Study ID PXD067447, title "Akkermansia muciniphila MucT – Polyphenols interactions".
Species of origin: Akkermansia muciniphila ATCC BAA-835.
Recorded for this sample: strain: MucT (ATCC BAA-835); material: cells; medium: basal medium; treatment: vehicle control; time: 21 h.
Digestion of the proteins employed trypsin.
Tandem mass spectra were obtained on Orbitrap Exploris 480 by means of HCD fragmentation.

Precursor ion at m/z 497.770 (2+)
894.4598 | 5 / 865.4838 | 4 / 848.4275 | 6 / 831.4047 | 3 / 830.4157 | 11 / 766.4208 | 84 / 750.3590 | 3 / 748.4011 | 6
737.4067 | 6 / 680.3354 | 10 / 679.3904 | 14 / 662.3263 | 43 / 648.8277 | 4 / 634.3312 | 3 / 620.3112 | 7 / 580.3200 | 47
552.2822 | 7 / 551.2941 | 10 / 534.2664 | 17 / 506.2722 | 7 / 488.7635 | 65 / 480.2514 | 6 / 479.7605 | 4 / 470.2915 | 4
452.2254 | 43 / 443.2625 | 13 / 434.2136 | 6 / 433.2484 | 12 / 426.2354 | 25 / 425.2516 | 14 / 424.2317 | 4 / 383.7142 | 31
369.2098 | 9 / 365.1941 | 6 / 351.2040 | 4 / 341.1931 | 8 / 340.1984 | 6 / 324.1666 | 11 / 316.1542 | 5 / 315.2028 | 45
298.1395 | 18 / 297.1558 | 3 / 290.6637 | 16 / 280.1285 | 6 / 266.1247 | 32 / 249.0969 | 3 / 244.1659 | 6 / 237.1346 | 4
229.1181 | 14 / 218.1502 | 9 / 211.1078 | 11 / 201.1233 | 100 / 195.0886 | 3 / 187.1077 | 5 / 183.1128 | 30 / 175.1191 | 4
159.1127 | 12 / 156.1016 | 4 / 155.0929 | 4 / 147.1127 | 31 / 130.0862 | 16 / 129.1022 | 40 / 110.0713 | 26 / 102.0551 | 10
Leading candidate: EVSVHQPAK
Reliability: 99%
PTMs: none
Formula: C43H71N13O14
Monoisotopic mass: 993.5243 Da
Bonds covered: 8 of 8
Protein match: Cytochrome bd ubiquinol oxidase subunit I (Amuc_1695, B2UM69)
Position in protein: 246-254
Organism: Akkermansia muciniphila
Precursor neutral mass: 993.525 Da
Ions assigned: 147.1127 (y1) | 218.1502 (y2) | 315.2028 (y3) | 443.2625 (y4) | 580.3200 (y5) | 290.6637 (y5(2+)) | 679.3904 (y6) | 340.1984 (y6(2+)) | 766.4208 (y7) | 383.7142 (y7(2+)) | 865.4838 (y8) | 433.2484 (y8(2+)) | 229.1181 (b2) | 316.1542 (b3) | 552.2822 (b5) | 680.3354 (b6) | 848.4275 (b8) | 129.1022 (y1-H2O) | 130.0862 (y1-NH3) | 425.2516 (y4-H2O) | 426.2354 (y4-NH3) | 211.1078 (b2-H2O) | 298.1395 (b3-H2O) | 534.2664 (b5-H2O) | 662.3263 (b6-H2O) | 830.4157 (b8-H2O) | 831.4047 (b8-NH3) | 102.0551 (a1) | 201.1233 (a2) | 488.7635 (precursor-H2O(2+)) | 159.1127 (int(VS-CO)) | 187.1077 (int(VS)) | 237.1346 (int(VH)) | 266.1247 (int(HQ)) | 297.1558 (int(QPA)) | 324.1666 (int(SVH)) | 365.1941 (int(VHQ)) | 434.2136 (int(HQPA)) | 452.2254 (int(SVHQ)) | 110.0713 (Imm-H)